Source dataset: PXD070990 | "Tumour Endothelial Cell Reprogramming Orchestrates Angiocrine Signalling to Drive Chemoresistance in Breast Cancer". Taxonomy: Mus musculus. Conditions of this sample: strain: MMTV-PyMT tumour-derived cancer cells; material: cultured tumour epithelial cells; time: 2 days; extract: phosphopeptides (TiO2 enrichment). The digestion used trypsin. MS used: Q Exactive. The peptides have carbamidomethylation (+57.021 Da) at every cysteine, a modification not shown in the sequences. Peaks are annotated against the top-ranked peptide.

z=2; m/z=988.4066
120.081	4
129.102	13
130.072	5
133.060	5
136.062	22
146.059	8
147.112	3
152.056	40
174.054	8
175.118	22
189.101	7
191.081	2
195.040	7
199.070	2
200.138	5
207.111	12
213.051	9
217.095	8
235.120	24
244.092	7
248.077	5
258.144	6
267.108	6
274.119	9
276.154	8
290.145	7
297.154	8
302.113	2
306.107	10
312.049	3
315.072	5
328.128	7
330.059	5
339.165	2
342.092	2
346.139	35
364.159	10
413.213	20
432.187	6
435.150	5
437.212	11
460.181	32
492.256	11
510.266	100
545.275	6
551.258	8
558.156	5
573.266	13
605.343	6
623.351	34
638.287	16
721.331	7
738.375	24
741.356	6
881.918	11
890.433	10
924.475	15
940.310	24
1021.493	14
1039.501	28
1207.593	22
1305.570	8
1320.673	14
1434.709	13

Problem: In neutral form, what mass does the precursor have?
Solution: Multiplying (m/z − 1.00728) by 2 gives a neutral mass of 1974.799 Da.

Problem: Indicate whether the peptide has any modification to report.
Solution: Yes, this peptide has phosphorylation on S1 and phosphorylation on S6.

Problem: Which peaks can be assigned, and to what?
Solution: 120.081 imm F; 129.102 y1-H2O+; 147.112 y1+; 217.095 b2-H3PO4+; 244.092 internal EN; 258.144 y2-H2O+; 267.108 internal HE; 276.154 y2+; 315.072 b2+; 346.139 b3-H3PO4+; 364.159 internal PHE; 413.213 y3+; 460.181 b4-H3PO4+; 492.256 y4-H2O+; 510.266 y4+; 558.156 b4+; 573.266 b5-H3PO4+; 605.343 y5-H2O+; 623.351 y5+; 738.375 y6+; 924.475 y8+; 1021.493 y9-H2O+; 1039.501 y9+; 1207.593 y11-H3PO4+; 1305.570 y11+; 1320.673 y12-H3PO4+; 1434.709 y13-H3PO4+

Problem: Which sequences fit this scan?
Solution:
#1 S[Phospho]FENIS[Phospho]VDSVDLPHEK: very high, 99%

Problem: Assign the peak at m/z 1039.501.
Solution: The ion y9+ accounts for m/z 1039.501: the last 9 residues (DSVDLPHEK), charge 1+.

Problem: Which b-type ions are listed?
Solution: b2 and b4.

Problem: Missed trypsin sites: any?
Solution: None present.

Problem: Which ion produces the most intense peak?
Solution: The annotation at m/z 510.266 is y4+, which stands for the last 4 residues (PHEK), charge 1+.